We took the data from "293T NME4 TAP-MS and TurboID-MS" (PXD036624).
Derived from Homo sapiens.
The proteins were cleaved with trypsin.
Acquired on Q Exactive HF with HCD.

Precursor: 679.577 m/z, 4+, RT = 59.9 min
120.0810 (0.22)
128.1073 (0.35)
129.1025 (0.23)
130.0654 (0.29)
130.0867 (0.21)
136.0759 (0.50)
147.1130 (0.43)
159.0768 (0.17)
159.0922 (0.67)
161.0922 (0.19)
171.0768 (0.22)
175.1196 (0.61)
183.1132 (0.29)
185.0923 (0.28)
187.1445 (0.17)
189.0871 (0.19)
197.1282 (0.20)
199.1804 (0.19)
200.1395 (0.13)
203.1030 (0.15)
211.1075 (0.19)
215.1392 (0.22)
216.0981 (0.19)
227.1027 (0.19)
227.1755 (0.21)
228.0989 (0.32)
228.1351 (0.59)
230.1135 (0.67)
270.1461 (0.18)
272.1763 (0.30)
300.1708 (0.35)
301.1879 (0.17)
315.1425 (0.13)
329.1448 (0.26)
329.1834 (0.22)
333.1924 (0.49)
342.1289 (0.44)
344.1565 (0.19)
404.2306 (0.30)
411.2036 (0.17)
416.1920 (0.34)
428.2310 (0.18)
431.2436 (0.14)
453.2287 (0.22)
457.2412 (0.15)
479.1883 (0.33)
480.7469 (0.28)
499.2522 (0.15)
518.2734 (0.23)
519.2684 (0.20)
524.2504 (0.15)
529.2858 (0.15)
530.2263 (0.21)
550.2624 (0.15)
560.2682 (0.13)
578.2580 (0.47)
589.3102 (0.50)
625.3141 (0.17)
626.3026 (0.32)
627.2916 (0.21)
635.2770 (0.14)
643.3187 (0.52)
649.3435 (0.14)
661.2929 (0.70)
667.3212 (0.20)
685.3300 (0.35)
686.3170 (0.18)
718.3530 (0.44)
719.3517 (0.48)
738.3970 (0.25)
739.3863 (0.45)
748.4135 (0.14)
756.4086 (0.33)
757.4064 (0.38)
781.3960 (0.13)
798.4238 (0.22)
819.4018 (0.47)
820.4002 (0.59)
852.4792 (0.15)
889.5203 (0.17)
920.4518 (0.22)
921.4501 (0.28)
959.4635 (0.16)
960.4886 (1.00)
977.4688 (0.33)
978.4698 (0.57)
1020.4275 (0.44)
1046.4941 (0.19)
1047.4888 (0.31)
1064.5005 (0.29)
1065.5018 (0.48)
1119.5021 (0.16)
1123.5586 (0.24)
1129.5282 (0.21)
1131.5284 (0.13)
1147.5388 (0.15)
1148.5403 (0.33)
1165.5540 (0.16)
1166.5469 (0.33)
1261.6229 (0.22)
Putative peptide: [+26.0157]-HGEEVTPEDVLSAAMYPDVFAHFK (prob. 40%)
Neutral mass: 2714.279 Da
What each peak is: 960.4886 [y8]; 661.2929 [b6-H2O]; 136.0759 [immonium Y]; 578.2580 [b5]; 1020.4275 [b9]; 147.1130 [y1]; 479.1883 [b4]; 480.7469 [y8 2+]; 1123.5586 [y9]; 129.1025 [y1-H2O]; 120.0810 [immonium F]; 130.0867 [y1-NH3]; 1119.5021 [b10]; 550.2624 [a5]; 431.2436 [y3]; 649.3435 [y5]; 748.4135 [y6]